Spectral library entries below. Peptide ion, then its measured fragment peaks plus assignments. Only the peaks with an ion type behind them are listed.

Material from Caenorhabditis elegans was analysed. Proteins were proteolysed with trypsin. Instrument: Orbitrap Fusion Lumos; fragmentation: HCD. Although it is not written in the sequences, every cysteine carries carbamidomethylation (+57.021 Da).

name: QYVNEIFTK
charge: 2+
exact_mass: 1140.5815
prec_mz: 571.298
mz_values: [120.081, 129.102, 130.086, 136.076, 147.113, 214.119, 230.152, 244.093, 248.161, 264.135, 274.119, 275.104, 292.130, 343.162, 357.176, 374.176, 391.200, 395.230, 456.246, 487.228, 508.315, 562.295, 616.274, 637.356, 729.359, 734.373, 751.401, 850.469, 876.425, 1013.531]
intensity_values: [102, 177, 95, 126, 242, 92, 76, 149, 390, 326, 201, 67, 98, 114, 150, 63, 55, 530, 55, 87, 253, 999, 381, 241, 314, 95, 786, 549, 217, 95]
ion: ["imm. F", "y1-H2O", "y1-NH3", "imm. Y", "y1", "int. VN", "y2-H2O", "int. NE", "y2", "a2", "b2-H2O", "b2-NH3", "b2", "int. VNE", "int. NEI", "b3-NH3", "b3", "y3", "int. VNEI", "b4-H2O", "y4", "prec-H2O(2+)", "b5-H2O", "y5", "b6-H2O", "y6-NH3", "y6", "y7", "b7-H2O", "y8"]
Probability correct: 0.99

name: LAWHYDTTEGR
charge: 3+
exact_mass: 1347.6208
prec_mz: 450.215
mz_values: [110.071, 136.076, 157.134, 159.092, 175.119, 185.129, 232.141, 273.136, 301.130, 361.185, 395.185, 416.159, 462.234, 480.714, 489.720, 563.282, 574.247, 582.758, 602.238, 678.309, 823.363, 824.353, 841.373, 978.430]
intensity_values: [180, 81, 173, 92, 82, 101, 265, 93, 88, 177, 214, 58, 155, 78, 695, 300, 173, 69, 42, 438, 85, 46, 999, 228]
ion: ["imm. H", "imm. Y", "a2", "imm. W", "y1", "b2", "y2", "y5-H2O(2+)", "int. HY", "y3", "int. AWH", "int. HYD", "y4", "y8-H2O(2+)", "y8(2+)", "y5", "y9-NH3(2+)", "y9(2+)", "int. WHYD", "y6", "y7-H2O", "y7-NH3", "y7", "y8"]
Probability correct: 0.99